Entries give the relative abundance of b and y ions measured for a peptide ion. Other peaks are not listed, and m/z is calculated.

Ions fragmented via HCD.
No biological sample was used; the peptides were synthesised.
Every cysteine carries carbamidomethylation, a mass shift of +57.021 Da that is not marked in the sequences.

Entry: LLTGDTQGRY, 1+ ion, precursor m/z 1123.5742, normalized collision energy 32
624.3100[1000] [y5]
942.5003[130] [b9]
395.2037[70] [y3]
523.2623[70] [y4]
227.1754[50] [b2]
500.2715[50] [b5]
729.3777[40] [b7]
601.3192[30] [b6]
739.3369[30] [y6]
796.3584[30] [y7]
328.2231[20] [b3]
338.1823[20] [y2]
897.4061[20] [y8]

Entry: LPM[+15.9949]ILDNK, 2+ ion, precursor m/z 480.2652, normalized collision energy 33
423.7231[1000] [y7 2+]
261.1557[630] [y2]
602.3508[260] [y5]
749.3862[230] [y6]
358.1795[210] [b3]
489.2667[180] [y4]
471.2636[160] [b4]
846.4390[140] [y7]
147.1128[120] [y1]
376.1827[110] [y3]
211.1441[90] [b2]
699.3746[70] [b6]
584.3477[30] [b5]
375.1967[20] [y6 2+]

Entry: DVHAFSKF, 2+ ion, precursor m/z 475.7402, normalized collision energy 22
368.6925[1000] [y6 2+]
418.2267[290] [y7 2+]
352.1616[280] [b3]
393.2007[270] [b7 2+]
599.3188[260] [y5]
166.0863[250] [y1]
657.2991[220] [b6]
423.1987[170] [b4]
736.3777[150] [y6]
570.2671[130] [b5]
785.3940[130] [b7]
528.2817[110] [y4]
215.1026[60] [b2]
294.1812[50] [y2]
381.2133[50] [y3]

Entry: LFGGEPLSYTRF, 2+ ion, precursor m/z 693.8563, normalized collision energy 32
883.4672[1000] [y7]
1126.5527[700] [y10]
673.3304[170] [y5]
261.1598[130] [b2]
442.2372[110] [y7 2+]
1069.5312[100] [y9]
1273.6212[80] [y11]
586.2984[60] [y4]
786.4145[60] [y6]
1012.5098[50] [y8]
318.1812[40] [b3]
423.2350[40] [y3]
166.0863[30] [y1]
375.2027[30] [b4]
504.2453[30] [b5]
322.1874[20] [y2]